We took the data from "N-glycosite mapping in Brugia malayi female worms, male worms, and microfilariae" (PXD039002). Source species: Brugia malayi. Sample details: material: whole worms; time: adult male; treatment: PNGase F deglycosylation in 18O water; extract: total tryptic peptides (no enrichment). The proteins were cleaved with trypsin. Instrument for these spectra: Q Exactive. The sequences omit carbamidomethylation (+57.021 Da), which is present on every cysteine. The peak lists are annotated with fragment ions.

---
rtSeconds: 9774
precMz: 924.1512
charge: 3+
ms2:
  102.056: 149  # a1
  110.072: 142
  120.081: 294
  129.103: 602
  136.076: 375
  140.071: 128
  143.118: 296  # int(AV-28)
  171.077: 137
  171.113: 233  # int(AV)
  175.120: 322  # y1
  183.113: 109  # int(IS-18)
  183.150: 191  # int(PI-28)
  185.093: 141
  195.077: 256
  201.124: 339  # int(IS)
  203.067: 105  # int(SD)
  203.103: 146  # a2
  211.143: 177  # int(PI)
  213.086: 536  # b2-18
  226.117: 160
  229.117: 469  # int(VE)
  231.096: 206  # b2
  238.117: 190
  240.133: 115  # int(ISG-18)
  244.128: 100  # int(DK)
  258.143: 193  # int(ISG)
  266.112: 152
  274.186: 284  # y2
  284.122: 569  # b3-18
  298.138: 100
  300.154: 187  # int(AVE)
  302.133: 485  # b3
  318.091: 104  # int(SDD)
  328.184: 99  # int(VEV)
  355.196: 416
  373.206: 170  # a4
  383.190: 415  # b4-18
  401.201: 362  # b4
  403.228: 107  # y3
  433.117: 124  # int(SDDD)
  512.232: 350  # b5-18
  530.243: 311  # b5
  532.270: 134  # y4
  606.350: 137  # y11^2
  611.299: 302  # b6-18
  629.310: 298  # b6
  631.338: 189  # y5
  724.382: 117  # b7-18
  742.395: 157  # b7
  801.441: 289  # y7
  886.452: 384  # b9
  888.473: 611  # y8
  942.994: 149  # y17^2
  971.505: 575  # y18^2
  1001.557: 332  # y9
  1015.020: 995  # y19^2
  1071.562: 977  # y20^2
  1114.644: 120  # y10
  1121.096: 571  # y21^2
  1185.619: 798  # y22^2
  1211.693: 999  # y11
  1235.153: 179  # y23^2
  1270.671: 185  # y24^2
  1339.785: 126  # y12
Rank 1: ETAVEVISGLSDDDKPIISGIVEEVR
Match confidence: 99%
Chemical formula: C119H200N30O45
Theoretical neutral mass: 2769.4284 Da
Error: +1.2 ppm
Intensity explained: 84%
Cleavages seen: 19 of 25